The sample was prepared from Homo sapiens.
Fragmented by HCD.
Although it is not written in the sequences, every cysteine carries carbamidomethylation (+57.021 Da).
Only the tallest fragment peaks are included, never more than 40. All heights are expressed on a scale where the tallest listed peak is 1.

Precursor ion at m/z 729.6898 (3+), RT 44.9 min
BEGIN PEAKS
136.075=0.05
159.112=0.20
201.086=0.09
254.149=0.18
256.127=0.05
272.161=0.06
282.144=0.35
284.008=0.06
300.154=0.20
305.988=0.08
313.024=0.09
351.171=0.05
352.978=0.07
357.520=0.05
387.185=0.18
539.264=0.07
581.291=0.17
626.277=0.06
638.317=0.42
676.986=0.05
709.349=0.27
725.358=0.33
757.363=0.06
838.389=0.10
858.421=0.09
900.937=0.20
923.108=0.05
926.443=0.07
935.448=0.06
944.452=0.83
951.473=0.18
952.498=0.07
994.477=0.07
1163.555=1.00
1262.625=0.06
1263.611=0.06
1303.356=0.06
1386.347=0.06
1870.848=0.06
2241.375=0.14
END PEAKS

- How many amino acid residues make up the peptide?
  Residues: 21.

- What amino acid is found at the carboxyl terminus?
  The residue is lysine (K).

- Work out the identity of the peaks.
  {"581.29": "y5", "638.32": "y6 +G", "709.35": "y7 +A", "838.39": "y8 +E", "951.47": "y9 +L", "1163.56": "y11 +PD", "1262.63": "y12 +V", "757.36": "y14++ +NH", "900.94": "y17++ +SSL", "944.45": "y18++ +S", "201.09": "b2 +(ac)-AS", "300.15": "b3 +V", "387.19": "b4 +S", "935.45": "y18-H2O++", "282.14": "b3-H2O", "272.16": "a3", "136.08": "immonium Y"}

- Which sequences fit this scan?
  (ac)-ASVSSSLNHVPDLEAGPSSYK
Confidence: 0.99

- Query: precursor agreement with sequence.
  Calculation gives m/z 729.6903, hence an error of -0.7 ppm.